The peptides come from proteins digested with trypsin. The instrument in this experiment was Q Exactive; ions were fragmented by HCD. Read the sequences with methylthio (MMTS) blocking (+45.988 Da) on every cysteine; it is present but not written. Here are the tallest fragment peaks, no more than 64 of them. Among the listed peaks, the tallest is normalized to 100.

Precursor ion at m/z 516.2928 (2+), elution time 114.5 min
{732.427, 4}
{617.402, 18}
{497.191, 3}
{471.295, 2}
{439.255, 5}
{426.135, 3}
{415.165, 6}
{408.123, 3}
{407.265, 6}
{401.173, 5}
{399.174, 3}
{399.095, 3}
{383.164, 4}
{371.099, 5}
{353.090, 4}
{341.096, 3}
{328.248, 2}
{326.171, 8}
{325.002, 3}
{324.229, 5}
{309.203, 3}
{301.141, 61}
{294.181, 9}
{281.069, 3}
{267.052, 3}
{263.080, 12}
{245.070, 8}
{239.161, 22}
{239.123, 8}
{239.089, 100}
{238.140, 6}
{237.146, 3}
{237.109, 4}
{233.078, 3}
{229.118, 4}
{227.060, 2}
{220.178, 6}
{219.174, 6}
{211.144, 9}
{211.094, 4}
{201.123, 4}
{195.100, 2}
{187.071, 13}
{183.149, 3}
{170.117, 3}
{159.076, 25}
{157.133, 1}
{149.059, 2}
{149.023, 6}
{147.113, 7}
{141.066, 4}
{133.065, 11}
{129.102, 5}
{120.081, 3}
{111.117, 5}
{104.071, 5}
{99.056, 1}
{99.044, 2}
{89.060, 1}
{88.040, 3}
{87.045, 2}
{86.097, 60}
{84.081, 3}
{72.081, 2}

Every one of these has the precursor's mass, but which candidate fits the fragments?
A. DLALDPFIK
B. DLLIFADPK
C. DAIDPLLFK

C

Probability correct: 99%
Peak assignments:
* 84.08 = immonium K-NH3
* 86.10 = immonium L/I
* 88.04 = a_1
* 120.08 = immonium F
* 129.10 = y_1-H2O
* 147.11 = y_1
* 159.08 = a_2
* 187.07 = b_2
* 294.18 = y_2
* 309.20 = y_5++
* 324.23 = internal PLL
* 326.17 = internal IDP
* 407.27 = y_3
* 439.26 = internal IDPL
* 471.30 = internal PLLF
* 617.40 = y_5
* 732.43 = y_6